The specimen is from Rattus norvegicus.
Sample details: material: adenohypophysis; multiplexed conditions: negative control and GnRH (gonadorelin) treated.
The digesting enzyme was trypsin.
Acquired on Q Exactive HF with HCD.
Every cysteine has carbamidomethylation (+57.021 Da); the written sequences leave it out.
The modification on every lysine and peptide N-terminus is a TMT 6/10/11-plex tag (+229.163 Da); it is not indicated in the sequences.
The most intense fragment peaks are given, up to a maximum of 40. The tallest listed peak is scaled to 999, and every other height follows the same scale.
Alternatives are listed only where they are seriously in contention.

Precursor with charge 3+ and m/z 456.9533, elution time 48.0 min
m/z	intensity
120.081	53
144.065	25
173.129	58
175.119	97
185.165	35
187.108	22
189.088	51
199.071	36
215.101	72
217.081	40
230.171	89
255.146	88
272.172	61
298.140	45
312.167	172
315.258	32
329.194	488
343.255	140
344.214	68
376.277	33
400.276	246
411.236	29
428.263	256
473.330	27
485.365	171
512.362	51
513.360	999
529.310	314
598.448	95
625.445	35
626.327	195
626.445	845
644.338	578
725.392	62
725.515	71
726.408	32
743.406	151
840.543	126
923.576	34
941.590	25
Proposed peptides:
1. LGLLVDTVGPR (0.99)
PTMs: only the fixed ones; Monoisotopic mass: 1367.8339 Da; Intensity explained: 92%; Bond coverage: 10 of 10; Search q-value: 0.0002; Measured neutral mass: 1367.838 Da; Order not shown by the fragments: none
Peak identities: y1 = 175.119, int(VD-CO) = 187.108, int(DT-CO) = 189.088, int(DT-H2O) = 199.071, int(VD) = 215.101, int(DT) = 217.081, cleaved tag = 230.171, y2-NH3 = 255.146, y2 = 272.172, y3-NH3 = 312.167, a1 = 315.258, y3 = 329.194, b1 = 343.255, b2 = 400.276, y4-NH3 = 411.236, y4 = 428.263, a3 = 485.365, b3 = 513.360, y5 = 529.310, a4 = 598.448, y6-H2O = 626.327, b4 = 626.445, y6 = 644.338, y7-H2O = 725.392, b5 = 725.515, y7 = 743.406, b6 = 840.543, b7-H2O = 923.576, b7 = 941.590